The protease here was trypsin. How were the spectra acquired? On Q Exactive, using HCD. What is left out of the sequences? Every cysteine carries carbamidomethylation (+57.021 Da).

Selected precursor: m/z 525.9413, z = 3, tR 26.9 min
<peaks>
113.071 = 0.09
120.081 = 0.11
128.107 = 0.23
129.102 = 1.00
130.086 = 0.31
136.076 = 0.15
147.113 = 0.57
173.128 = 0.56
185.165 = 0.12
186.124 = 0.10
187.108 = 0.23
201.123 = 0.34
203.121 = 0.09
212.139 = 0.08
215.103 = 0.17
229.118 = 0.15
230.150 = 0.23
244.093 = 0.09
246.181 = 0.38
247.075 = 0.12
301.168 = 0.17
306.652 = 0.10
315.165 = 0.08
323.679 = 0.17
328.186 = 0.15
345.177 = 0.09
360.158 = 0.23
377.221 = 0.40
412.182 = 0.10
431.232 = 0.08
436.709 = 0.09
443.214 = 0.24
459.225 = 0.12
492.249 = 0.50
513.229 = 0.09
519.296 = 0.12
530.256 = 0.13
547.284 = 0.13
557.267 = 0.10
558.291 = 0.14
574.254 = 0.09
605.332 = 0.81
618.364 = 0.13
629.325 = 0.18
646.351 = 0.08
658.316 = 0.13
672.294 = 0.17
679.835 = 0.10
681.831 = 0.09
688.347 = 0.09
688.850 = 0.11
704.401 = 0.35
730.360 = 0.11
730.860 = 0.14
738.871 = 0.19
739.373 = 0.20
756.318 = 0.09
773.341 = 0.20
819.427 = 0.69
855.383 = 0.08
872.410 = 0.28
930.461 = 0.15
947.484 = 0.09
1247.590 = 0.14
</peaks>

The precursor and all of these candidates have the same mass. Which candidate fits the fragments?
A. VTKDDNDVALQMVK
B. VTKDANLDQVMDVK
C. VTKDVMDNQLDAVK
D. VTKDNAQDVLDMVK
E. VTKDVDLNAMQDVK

Chosen: D (VTKDNAQDVLDMVK).

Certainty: firm, 99%
Assignments: y1-18 at 129.102 | y1-17 at 130.086 | y1 at 147.113 | a2 at 173.128 | internal-DV-28 at 187.108 | b2 at 201.123 | internal-TK-18 at 212.139 | internal-DV at 215.103 | internal-LD at 229.118 | internal-TK at 230.150 | internal-QD at 244.093 | y2 at 246.181 | internal-DM at 247.075 | b6-17(2+) at 306.652 | b6(2+) at 315.165 | internal-DVL at 328.186 | internal-TKD at 345.177 | internal-LDM at 360.158 | y3 at 377.221 | b8(2+) at 436.709 | internal-DVLD at 443.214 | internal-VLDM at 459.225 | y4 at 492.249 | b5 at 558.291 | y5 at 605.332 | b6 at 629.325 | y12-17(2+) at 679.835 | y12(2+) at 688.347 | y12(2+) 13C at 688.850 | y6 at 704.401 | y13-17(2+) at 730.360 | y13-17(2+) 13C at 730.860 | y13(2+) at 738.871 | b7-18 at 739.373 | y7 at 819.427 | b8-17 at 855.383 | b8 at 872.410 | y8-17 at 930.461 | y8 at 947.484 | y11 at 1247.590